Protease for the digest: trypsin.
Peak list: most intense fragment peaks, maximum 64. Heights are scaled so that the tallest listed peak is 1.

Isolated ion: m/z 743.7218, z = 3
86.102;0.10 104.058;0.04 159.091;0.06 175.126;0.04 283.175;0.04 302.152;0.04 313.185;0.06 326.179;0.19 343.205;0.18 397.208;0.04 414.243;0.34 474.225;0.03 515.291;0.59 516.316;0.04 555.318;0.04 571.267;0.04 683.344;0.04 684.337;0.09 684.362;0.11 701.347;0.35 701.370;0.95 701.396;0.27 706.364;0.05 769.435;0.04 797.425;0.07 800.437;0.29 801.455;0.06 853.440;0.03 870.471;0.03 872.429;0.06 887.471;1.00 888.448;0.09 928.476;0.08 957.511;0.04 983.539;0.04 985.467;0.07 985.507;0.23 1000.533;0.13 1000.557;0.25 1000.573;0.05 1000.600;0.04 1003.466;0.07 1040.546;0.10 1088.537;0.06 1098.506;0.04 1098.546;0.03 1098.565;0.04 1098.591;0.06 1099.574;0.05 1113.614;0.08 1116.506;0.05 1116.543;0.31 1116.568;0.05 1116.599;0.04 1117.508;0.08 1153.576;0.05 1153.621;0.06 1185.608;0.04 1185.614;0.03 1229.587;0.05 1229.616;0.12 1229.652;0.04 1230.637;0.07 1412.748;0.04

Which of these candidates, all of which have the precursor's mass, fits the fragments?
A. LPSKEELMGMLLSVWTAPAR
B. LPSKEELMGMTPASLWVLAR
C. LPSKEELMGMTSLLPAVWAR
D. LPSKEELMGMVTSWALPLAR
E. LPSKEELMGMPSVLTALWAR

A fits best. Matches (b and y ions) = 14 for A, 6 for B, 6 for C, 6 for D and 6 for E.

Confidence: high
Interpreted peaks:
159.09	imm W
302.15	int LMG
313.19	int PSK
326.18	y3-NH3
343.21	y3
414.24	y4
515.29	y5
555.32	b5
571.27	int PSKEE
684.34	y6-NH3
684.36	b6
701.37	y6
706.36	b13-H2O^2
797.43	b7
800.44	y7
887.47	y8
928.48	b8
957.51	y17-H2O^2
983.54	y9-NH3
985.51	b9
1000.56	y9
1088.54	a10
1098.55	b10-H2O
1116.54	b10
1229.62	b11